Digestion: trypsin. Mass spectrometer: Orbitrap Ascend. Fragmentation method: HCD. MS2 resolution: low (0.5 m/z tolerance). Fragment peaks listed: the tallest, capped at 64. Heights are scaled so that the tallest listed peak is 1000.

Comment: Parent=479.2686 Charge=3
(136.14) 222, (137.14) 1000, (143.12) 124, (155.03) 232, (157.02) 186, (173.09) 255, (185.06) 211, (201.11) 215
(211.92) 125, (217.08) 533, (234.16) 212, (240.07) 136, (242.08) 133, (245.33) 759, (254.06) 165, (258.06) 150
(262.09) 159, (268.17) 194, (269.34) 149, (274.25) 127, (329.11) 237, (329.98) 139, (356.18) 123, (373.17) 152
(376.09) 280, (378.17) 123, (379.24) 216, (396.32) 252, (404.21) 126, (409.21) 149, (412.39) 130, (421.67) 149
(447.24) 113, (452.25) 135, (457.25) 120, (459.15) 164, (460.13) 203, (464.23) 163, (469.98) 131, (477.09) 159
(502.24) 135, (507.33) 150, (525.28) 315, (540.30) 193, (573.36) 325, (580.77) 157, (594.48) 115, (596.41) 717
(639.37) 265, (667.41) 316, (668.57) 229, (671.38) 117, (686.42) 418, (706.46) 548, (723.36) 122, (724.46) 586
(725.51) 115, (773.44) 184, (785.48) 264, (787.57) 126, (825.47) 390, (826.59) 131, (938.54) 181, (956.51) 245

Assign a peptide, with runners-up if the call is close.
VK[Label:13C(6)15N(2)]PFMTGAAEQIK[Label:13C(6)15N(2)] (high)

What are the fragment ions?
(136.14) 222 [unassigned], (137.14) 1000 [y1-H2O], (143.12) 124 [unassigned], (155.03) 232 [y1], (157.02) 186 [unassigned], (173.09) 255 [unassigned], (185.06) 211 [unassigned], (201.11) 215 [unassigned]
(211.92) 125 [unassigned], (217.08) 533 [unassigned], (234.16) 212 [unassigned], (240.07) 136 [unassigned], (242.08) 133 [unassigned], (245.33) 759 [unassigned], (254.06) 165 [unassigned], (258.06) 150 [unassigned]
(262.09) 159 [unassigned], (268.17) 194 [y2], (269.34) 149 [unassigned], (274.25) 127 [unassigned], (329.11) 237 [unassigned], (329.98) 139 [unassigned], (356.18) 123 [unassigned], (373.17) 152 [unassigned]
(376.09) 280 [unassigned], (378.17) 123 [unassigned], (379.24) 216 [y3-NH3], (396.32) 252 [y3], (404.21) 126 [unassigned], (409.21) 149 [unassigned], (412.39) 130 [unassigned], (421.67) 149 [unassigned]
(447.24) 113 [unassigned], (452.25) 135 [unassigned], (457.25) 120 [unassigned], (459.15) 164 [unassigned], (460.13) 203 [unassigned], (464.23) 163 [unassigned], (469.98) 131 [unassigned], (477.09) 159 [unassigned]
(502.24) 135 [unassigned], (507.33) 150 [y4-H2O], (525.28) 315 [y4], (540.30) 193 [unassigned], (573.36) 325 [unassigned], (580.77) 157 [unassigned], (594.48) 115 [unassigned], (596.41) 717 [y5]
(639.37) 265 [unassigned], (667.41) 316 [y6], (668.57) 229 [unassigned], (671.38) 117 [unassigned], (686.42) 418 [unassigned], (706.46) 548 [unassigned], (723.36) 122 [unassigned], (724.46) 586 [y7]
(725.51) 115 [y7 iso1], (773.44) 184 [unassigned], (785.48) 264 [unassigned], (787.57) 126 [unassigned], (825.47) 390 [y8], (826.59) 131 [y8 iso1], (938.54) 181 [unassigned], (956.51) 245 [y9]

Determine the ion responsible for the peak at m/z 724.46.
The peak at m/z 724.46 comes from y7, that is, the last 7 residues (GAAEQIK), charge 1+.